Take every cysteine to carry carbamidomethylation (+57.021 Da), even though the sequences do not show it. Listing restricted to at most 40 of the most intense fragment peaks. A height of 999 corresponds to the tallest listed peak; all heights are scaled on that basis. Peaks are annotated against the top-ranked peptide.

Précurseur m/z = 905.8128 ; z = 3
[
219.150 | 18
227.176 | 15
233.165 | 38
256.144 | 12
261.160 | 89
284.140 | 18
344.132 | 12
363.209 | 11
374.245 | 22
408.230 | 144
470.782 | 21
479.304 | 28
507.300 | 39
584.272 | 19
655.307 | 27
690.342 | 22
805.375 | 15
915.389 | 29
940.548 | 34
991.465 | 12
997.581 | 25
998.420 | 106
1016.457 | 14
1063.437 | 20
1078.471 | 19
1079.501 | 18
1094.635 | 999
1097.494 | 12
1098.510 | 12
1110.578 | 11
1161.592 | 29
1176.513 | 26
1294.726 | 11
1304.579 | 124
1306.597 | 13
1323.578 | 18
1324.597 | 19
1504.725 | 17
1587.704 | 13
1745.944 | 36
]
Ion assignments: 940.55 (y8) | 470.78 (y8++) | 997.58 (y9) | 1094.64 (y10) | 1294.73 (y12) | 261.16 (b2) | 408.23 (b3) | 507.30 (b4) | 1161.59 (b12) | 1504.73 (b15-H2O) | 233.17 (a2) | 479.30 (a4)
Proposed peptide: IFFVPAAGGTEAMETVPGPQNTIVLR
How sure: 90%
Formula: C123H195N31O36S; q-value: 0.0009; Protein: Collagen alpha-1(XII) chain (col12a1b, A0A8M6YUY1); Protein positions: 1972-1997; Order not shown by the fragments: I1-F2, P5-A12, M13-E14, T15-V16, P19-R26

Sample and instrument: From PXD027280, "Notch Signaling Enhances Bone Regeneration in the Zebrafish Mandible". Origin (species): Danio rerio. Sample conditions: material: regenerating mandible tissue. Proteins were proteolysed with trypsin. Acquisition instrument: Q Exactive HF. The peak lists were processed by MaxQuant, which moves fragments of known charge to their 1+ m/z.